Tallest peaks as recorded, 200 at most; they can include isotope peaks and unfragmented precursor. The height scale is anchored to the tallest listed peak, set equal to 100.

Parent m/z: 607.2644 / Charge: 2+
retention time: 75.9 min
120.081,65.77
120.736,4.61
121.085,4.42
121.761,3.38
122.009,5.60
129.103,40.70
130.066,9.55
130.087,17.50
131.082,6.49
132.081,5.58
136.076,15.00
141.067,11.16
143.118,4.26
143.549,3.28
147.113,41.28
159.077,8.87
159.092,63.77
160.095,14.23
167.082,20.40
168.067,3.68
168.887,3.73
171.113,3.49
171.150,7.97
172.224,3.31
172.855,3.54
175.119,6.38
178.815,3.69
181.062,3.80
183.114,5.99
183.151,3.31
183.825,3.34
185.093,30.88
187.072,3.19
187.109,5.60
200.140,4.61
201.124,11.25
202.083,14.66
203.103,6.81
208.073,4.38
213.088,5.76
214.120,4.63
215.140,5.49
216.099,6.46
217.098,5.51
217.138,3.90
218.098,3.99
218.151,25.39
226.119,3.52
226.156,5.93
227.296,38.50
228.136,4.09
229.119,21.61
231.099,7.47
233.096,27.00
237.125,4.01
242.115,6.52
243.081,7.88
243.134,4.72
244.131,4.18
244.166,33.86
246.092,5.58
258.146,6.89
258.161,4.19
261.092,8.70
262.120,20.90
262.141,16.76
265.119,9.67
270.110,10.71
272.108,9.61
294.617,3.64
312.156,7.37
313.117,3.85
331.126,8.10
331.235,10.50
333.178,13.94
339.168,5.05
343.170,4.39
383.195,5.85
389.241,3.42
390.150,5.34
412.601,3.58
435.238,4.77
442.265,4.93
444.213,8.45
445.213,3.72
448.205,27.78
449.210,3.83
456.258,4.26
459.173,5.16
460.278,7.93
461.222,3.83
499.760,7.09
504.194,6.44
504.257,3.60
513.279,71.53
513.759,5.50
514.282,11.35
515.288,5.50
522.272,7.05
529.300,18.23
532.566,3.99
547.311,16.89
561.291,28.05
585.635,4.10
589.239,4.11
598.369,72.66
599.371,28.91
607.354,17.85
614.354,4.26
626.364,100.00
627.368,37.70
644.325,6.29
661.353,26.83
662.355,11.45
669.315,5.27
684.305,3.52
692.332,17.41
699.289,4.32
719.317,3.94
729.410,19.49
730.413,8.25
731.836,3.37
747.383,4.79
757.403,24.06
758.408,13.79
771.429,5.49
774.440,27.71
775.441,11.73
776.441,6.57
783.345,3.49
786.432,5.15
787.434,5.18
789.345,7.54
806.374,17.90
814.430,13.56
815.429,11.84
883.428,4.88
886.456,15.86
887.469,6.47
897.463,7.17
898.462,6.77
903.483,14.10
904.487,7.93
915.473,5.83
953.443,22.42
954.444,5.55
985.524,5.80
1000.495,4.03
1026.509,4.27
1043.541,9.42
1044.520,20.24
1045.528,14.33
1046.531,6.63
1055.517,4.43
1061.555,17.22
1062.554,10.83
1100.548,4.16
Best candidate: EMFNMIDADK
Estimated confidence: 0.99
PTMs: none
Calculated mass: 1212.5155 Da
Measured neutral mass: 1212.514 Da
Ion assignments: 120.081 is imm(F); 147.113 is y1; 129.103 is y1-18; 561.291 is y5; 448.205 is y4; 233.096 is a2; 953.443 is y8; 806.374 is y7; 130.087 is y1-17; 692.332 is y6; 262.141 is y2; 333.178 is y3; 261.092 is b2; 243.081 is b2-18; 789.345 is y7-17; 504.194 is b4-18; 954.444 is y8 13C; 390.150 is b3-18; 121.085 is imm(F) 13C; 244.131 is y2-18; 449.210 is y4 13C

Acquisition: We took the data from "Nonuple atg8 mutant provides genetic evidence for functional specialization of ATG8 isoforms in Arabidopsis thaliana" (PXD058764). Organism of origin: Arabidopsis thaliana. The sample: strain: Col-0; material: seedlings, 7-day-old; extract: streptavidin pull-down of biotinylated proteins, on-bead trypsin digest. Protein digestion was performed with trypsin. Spectra were recorded on Orbitrap Exploris 480 using HCD fragmentation.